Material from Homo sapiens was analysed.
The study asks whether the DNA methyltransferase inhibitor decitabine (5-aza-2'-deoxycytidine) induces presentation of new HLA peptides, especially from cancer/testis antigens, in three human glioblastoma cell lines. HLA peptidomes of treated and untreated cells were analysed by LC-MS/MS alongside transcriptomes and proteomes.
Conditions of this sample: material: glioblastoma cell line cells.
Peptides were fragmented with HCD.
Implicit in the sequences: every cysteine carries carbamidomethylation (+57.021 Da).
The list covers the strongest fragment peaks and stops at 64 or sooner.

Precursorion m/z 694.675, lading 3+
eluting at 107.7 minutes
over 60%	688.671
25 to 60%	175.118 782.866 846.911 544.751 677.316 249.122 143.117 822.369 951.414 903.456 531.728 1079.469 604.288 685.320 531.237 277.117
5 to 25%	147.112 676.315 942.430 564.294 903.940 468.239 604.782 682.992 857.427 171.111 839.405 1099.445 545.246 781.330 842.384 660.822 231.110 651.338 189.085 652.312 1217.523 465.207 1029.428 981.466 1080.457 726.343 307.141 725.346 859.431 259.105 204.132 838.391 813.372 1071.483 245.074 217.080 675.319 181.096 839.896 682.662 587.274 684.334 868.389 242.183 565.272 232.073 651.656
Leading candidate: EFLKDEIKQEEETCKR
Match confidence: 99%
Molecular formula: C88H144N24O32S
Theoretical neutral mass: 2081.0099 Da
Intensity explained: 53%
Backbone bonds with an ion: 12 of 15
Protein match: Remodeling and spacing factor 1 (RSF1, Q96T23)
Location: 412-427
Taxon: Homo sapiens
Residues the ladder does not order: T13-K15
Annotation: y1 175.118; internal DE-CO 217.080; internal LK 242.183; internal DE 245.074; a2 249.122; b2-H2O 259.105; b2 277.117; y8-H2O++ 531.237; y8-NH3++ 531.728; y4 564.294; y9++ 604.288; y15+++ 651.656; y10-NH3++ 652.312; y10++ 660.822; y5-H2O 675.319; y5-NH3 676.315; prec-H2O+++ 688.671; y11++ 725.346; y12++ 782.866; y6 822.369; y13-NH3++ 838.391; y13++ 846.911; b7-H2O 857.427; y14++ 903.456; y7 951.414; y8 1079.469